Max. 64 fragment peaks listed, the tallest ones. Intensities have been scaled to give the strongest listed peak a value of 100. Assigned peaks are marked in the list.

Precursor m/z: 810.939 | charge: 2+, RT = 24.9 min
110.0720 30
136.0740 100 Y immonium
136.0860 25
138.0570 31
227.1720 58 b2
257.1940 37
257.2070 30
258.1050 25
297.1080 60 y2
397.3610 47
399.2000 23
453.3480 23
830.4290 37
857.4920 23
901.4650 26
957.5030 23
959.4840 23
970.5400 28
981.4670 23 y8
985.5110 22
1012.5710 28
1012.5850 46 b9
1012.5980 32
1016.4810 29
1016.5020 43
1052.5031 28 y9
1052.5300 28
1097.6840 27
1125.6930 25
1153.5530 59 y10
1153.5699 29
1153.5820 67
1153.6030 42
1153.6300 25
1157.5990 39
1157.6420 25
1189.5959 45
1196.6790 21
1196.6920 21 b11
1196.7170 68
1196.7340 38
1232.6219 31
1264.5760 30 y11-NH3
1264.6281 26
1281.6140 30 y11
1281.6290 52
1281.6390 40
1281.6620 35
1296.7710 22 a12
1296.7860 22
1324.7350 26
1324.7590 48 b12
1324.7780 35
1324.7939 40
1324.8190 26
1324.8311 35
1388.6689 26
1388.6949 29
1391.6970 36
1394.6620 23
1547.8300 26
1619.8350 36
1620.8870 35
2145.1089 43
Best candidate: LLIQTATRDLAQYD (almost certain)
Formula: C71H117N19O24; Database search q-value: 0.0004; Observed mass: 1619.863 Da
Further peaks fit a co-eluting peptide: DLRSWTAADTAAQIT, charge 2, m/z 810.42; its peaks: b7 830.4290, b8 901.4650, b9 1016.4810, y13 1391.6970

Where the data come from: The sample comes from Homo sapiens. Sample details: run type: fraction series; strain: IHW09060; material: HLA-homozygous B lymphoblastoid cells; medium: RPMI with 15% fetal bovine serum and sodium pyruvate; extract: HLA-DQ-bound peptides (SPVL3 antibody affinity eluate); fraction: RP-HPLC fraction 23. Enzyme field: none; sample not digested. MS used: TripleTOF 5600.